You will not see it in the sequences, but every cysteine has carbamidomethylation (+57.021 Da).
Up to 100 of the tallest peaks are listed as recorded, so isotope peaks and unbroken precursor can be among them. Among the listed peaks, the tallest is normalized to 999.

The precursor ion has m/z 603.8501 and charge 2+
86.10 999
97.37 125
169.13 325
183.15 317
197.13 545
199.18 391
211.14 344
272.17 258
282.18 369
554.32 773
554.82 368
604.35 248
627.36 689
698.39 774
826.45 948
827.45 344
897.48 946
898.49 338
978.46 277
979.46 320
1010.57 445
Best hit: VPLAGAAGGPGIGR(+14.02)
Estimated confidence: 0.35
Neutral mass: 1205.686 Da
What each peak is: 86.10 (Imm-L/I); 169.13 (a2); 183.15 (int. PL-CO); 197.13 (b2); 211.14 (int. PL); 282.18 (int. PLA); 554.32 (y13^2+); 554.82 (y13^2+ M+1); 627.36 (y7); 698.39 (y8); 826.45 (y10); 827.45 (y10 M+1); 897.48 (y11); 898.49 (y11 M+1); 1010.57 (y12)

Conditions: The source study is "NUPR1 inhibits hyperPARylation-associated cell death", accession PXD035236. Taxon: Homo sapiens. Sample details: strain: MiaPaCa-2; material: cell lysate immunoprecipitate; treatment: glucose starvation; time: 24 h; extract: anti-GFP immunoprecipitation (GFP-Trap). Digest: trypsin. Mass spectrometer: Q Exactive Plus. Fragmentation method: HCD.